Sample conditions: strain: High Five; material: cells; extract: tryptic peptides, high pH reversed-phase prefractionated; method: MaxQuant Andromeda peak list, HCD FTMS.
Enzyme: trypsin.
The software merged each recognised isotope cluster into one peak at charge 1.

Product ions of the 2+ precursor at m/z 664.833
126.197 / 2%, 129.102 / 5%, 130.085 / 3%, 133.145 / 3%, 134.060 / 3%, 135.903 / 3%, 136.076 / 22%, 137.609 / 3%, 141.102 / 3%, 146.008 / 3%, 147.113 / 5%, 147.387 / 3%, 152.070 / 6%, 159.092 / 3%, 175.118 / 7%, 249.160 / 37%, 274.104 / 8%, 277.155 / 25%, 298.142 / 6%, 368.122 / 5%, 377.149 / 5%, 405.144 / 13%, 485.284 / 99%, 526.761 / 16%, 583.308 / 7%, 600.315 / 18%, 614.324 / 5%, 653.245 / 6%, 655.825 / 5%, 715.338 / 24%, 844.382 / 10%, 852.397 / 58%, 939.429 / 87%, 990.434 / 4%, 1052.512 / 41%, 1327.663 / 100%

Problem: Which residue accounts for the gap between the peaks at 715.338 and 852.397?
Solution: Between the peaks lies a gap of 137.059, matching histidine (H), for which the residue mass is 137.059.

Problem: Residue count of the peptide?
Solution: 11 amino acid residues.

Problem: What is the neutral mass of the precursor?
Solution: From (m/z − 1.00728) × 2 we get 1327.651 Da.

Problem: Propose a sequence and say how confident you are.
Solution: YLLSHDDPNVR (confidence 99%)

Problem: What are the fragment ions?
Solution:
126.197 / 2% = n/a, 129.102 / 5% = n/a, 130.085 / 3% = n/a, 133.145 / 3% = n/a, 134.060 / 3% = n/a, 135.903 / 3% = n/a, 136.076 / 22% = immonium Y, 137.609 / 3% = n/a, 141.102 / 3% = n/a, 146.008 / 3% = n/a, 147.113 / 5% = n/a, 147.387 / 3% = n/a, 152.070 / 6% = n/a, 159.092 / 3% = n/a, 175.118 / 7% = y1, 249.160 / 37% = a2, 274.104 / 8% = n/a, 277.155 / 25% = b2, 298.142 / 6% = n/a, 368.122 / 5% = internal-HDD, 377.149 / 5% = n/a, 405.144 / 13% = n/a, 485.284 / 99% = y4, 526.761 / 16% = y9^2, 583.308 / 7% = y10^2, 600.315 / 18% = y5, 614.324 / 5% = b5, 653.245 / 6% = n/a, 655.825 / 5% = p-H2O^2, 715.338 / 24% = y6, 844.382 / 10% = b7, 852.397 / 58% = y7, 939.429 / 87% = y8, 990.434 / 4% = n/a, 1052.512 / 41% = y9, 1327.663 / 100% = n/a

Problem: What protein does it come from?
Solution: V-type proton ATPase subunit H isoform X1 (LOC113492751, A0A7E5VD25, Trichoplusia ni), residues 494 to 504.

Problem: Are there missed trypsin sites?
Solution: None were missed.